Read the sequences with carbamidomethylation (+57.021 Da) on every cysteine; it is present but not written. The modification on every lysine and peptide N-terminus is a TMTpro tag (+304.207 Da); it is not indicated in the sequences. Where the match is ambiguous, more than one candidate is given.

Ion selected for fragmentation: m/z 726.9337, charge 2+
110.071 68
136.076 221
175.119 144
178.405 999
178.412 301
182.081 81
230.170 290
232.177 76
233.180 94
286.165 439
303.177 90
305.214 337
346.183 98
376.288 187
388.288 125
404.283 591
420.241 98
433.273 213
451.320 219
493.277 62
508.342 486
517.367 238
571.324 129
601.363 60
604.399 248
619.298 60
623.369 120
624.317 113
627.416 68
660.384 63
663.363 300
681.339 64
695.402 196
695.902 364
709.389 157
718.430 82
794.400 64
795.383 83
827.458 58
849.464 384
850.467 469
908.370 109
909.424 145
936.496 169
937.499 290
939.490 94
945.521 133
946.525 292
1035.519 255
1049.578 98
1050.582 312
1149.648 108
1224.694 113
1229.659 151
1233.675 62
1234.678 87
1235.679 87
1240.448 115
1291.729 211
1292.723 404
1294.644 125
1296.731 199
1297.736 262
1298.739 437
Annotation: 451.320 is y1; 508.342 is y2; 623.369 is y3; 849.464 is y5; 936.496 is y6; 1049.578 is y7; 404.283 is b1; 517.367 is b2; 604.399 is b3; 945.521 is b6; 376.288 is a1; 305.214 is intact tag
What it could be: {"VLSPEDGK": "near certain"}
Molecular formula: C52[13C]14H111N11[15N]4O20
Calculated monoisotopic mass: 1451.8481 Da
Precursor error: +3.3 ppm
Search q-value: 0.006
From protein: Dehydrodolichyl diphosphate synthase complex subunit NUS1 (NUS1, Q96E22)
Protein positions: 190-197
Protein's organism: Homo sapiens
Observed mass: 1451.853 Da
Order not shown by the fragments: P4-E5

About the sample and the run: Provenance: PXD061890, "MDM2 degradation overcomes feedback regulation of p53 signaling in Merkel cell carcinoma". Biological source: Homo sapiens. Protease used: trypsin. Peptides were fragmented with HCD and the spectra were recorded on Orbitrap Fusion Lumos.